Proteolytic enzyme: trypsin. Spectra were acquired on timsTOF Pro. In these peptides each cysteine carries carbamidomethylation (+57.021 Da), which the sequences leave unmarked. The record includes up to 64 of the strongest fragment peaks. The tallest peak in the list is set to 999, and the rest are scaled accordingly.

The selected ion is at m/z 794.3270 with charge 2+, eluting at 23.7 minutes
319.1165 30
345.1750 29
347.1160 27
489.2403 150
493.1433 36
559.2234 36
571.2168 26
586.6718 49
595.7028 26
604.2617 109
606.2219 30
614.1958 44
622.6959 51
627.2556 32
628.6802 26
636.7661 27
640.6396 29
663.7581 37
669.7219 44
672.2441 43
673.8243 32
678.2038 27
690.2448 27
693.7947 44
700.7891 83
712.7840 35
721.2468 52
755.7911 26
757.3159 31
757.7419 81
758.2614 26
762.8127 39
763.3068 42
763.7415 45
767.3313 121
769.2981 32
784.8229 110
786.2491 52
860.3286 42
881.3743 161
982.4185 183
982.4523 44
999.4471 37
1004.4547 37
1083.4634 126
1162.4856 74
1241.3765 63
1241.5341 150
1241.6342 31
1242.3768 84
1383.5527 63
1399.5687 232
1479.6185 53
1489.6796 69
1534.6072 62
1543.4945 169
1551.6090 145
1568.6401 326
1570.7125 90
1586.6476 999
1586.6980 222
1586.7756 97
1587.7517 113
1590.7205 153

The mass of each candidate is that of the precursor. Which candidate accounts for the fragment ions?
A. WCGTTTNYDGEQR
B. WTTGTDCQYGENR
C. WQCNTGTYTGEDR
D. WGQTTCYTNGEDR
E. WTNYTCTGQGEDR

A: WCGTTTNYDGEQR.

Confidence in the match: 99%
Assignments: a2 (319.1165), b2 (347.1160), y4 (489.2403), y5 (604.2617), y6 (767.3313), y7 (881.3743), y8 (982.4185), y9 (1083.4634), y11 (1241.5341), y12-H2O (1383.5527)